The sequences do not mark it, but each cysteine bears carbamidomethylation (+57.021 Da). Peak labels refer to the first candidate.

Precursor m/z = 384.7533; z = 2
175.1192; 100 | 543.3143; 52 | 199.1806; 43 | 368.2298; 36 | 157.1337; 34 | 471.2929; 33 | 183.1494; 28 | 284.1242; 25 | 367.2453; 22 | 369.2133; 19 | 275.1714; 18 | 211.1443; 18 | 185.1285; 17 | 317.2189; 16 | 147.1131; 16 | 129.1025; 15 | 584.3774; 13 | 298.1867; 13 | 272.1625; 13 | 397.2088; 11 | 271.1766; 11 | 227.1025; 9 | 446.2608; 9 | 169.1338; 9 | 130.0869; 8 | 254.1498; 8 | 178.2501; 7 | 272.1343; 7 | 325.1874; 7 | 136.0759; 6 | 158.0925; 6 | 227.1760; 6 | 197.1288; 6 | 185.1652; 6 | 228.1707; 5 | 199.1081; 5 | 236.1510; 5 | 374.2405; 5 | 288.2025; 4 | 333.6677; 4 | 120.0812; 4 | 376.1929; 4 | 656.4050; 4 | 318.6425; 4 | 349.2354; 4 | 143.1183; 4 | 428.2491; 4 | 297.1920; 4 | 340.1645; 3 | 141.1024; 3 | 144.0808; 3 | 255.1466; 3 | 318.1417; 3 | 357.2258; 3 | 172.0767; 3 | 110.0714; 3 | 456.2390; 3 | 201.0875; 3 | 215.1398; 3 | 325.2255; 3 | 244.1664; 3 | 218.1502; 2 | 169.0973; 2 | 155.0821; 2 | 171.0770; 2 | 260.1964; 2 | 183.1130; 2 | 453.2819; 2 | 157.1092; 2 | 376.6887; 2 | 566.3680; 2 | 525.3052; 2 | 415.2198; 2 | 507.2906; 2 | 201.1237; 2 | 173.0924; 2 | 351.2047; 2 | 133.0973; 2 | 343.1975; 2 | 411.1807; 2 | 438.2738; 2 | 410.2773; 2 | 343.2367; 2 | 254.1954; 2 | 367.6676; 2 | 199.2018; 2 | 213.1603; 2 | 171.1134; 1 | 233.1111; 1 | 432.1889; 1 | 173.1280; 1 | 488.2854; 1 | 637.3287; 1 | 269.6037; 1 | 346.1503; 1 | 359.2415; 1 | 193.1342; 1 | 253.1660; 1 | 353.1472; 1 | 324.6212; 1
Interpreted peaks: y1-H2O+ = 129.10, y1-NH3+ = 130.09, y1+ = 147.11, a2+ = 157.13, b2+ = 185.13, y2-NH3+ = 201.12, y2+ = 218.15, y5++ = 236.15, y3+ = 275.17, y7++ = 349.24, y4+ = 374.24, y5+ = 471.29, y6+ = 584.38
Proposed peptide: ALLPVGAK
Probability correct: 99%
Elemental formula: C36H65N9O9; Calculated mass: 767.4905 Da; Mass error: +2.0 ppm; Cleavages seen: 7 of 7; Protein match: Probable molybdenum cofactor guanylyltransferase (mobA, Q2RGH6); Protein's organism: Moorella thermoacetica; Order not shown by the fragments: none

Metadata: This sample is of Moorella thermoacetica ATCC 39073 origin. Sample details: strain: ATCC 39073. Digestion: trypsin. How were the spectra acquired? On Orbitrap Fusion Lumos, using HCD.